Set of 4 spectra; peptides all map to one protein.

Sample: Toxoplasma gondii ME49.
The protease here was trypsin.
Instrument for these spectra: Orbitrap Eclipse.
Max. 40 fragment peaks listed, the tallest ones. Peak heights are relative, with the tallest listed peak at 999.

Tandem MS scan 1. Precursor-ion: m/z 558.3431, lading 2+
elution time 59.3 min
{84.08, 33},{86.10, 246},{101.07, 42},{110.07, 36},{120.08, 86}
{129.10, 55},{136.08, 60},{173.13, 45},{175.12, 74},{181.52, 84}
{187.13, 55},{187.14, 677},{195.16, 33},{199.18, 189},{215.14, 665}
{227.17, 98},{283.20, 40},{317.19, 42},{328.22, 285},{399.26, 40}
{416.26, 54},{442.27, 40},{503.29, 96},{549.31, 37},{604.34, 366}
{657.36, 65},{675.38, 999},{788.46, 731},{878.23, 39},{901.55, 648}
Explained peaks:
immonium L/I 86.10
y1+ 175.12
a2+ 187.14
internal LL-CO 199.18
b2+ 215.14
internal LL 227.17
y3+ 317.19
b3+ 328.22
internal LIAT 399.26
y4+ 416.26
y9-H2O++ 442.27
y5+ 503.29
y6+ 604.34
y7-H2O+ 657.36
y7+ 675.38
y8+ 788.46
y9+ 901.55
Peptide: TLLIATSVAAR
Confidence: firm

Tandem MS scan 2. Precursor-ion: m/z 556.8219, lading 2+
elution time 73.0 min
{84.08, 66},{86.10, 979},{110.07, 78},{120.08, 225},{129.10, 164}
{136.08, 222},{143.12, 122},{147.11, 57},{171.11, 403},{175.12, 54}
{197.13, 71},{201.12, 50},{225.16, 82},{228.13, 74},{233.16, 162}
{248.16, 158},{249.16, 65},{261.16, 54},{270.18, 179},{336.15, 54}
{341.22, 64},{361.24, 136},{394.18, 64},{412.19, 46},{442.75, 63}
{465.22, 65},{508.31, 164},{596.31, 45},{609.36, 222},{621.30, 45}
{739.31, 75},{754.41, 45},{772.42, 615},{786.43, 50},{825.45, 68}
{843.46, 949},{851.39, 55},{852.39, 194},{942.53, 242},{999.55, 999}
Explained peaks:
immonium K-NH3 84.08
immonium L/I 86.10
immonium F 120.08
y1-H2O+ 129.10
immonium Y 136.08
a2+ 143.12
y1+ 147.11
b2+ 171.11
internal GVA 228.13
internal FL-CO 233.16
y2+ 248.16
internal FL 261.16
b3+ 270.18
internal AYT 336.15
b4+ 341.22
y3+ 361.24
internal YTF-H2O 394.18
internal YTF 412.19
y4+ 508.31
y5+ 609.36
y6-H2O+ 754.41
y6+ 772.42
y7-H2O+ 825.45
y7+ 843.46
y8+ 942.53
y9+ 999.55
Peptide: IGVAYTFLTK
Confidence: firm

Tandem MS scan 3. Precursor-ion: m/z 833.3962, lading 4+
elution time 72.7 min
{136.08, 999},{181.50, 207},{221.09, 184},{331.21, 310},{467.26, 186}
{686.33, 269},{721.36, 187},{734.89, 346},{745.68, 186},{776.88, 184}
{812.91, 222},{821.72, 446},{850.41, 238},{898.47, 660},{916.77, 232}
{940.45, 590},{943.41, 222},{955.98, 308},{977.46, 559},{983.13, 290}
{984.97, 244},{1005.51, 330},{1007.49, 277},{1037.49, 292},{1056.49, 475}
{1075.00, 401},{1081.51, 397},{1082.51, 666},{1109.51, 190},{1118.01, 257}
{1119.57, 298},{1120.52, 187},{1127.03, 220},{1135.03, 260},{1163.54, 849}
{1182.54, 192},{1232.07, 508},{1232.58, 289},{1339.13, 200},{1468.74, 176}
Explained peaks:
immonium Y 136.08
b2+ 221.09
y3+ 331.21
y6+ 721.36
y13++ 812.91
y21+++ 821.72
y7+ 850.41
y24+++ 916.77
y25+++ 940.45
y26+++ 983.13
y16++ 984.97
y27+++ 1037.49
y28+++ 1056.49
y19++ 1135.03
y20++ 1163.54
y21++ 1232.07
y23++ 1339.13
Peptide: YGYQAATLHGGQDQTDREFTIQEFQDGVR
Confidence: good

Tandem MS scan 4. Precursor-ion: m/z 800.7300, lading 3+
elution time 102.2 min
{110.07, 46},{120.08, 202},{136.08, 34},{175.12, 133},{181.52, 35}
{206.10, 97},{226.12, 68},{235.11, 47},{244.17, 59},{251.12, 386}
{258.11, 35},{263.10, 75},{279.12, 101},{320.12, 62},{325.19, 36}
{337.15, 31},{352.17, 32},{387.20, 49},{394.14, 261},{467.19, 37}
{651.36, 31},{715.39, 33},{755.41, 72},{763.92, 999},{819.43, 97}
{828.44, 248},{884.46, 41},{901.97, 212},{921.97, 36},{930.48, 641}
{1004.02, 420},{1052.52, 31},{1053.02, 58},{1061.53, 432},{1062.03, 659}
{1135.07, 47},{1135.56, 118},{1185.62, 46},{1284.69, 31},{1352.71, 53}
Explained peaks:
immonium F 120.08
y1+ 175.12
internal PQ 226.12
internal FD-CO 235.11
a2+ 251.12
internal FD 263.10
b2+ 279.12
internal DFG 320.12
internal PQV 325.19
internal FGF 352.17
y3+ 387.20
b3+ 394.14
internal FDFG 467.19
y12++ 651.36
y13++ 715.39
y14-NH3++ 755.41
y14++ 763.92
y15-H2O++ 819.43
y15++ 828.44
y8-NH3+ 884.46
y16++ 901.97
y17-NH3++ 921.97
y17++ 930.48
y18++ 1004.02
y19-H2O++ 1052.52
y19-NH3++ 1053.02
y19++ 1061.53
y19++ iso1 1062.03
y20++ 1135.07
y20++ iso1 1135.56
y11-NH3+ 1185.62
y12-NH3+ 1284.69
Peptide: MFDFGFEPQVTSIIASSRPDR
Confidence: firm

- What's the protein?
  RNA helicase (TGME49_221660, S8GJH3).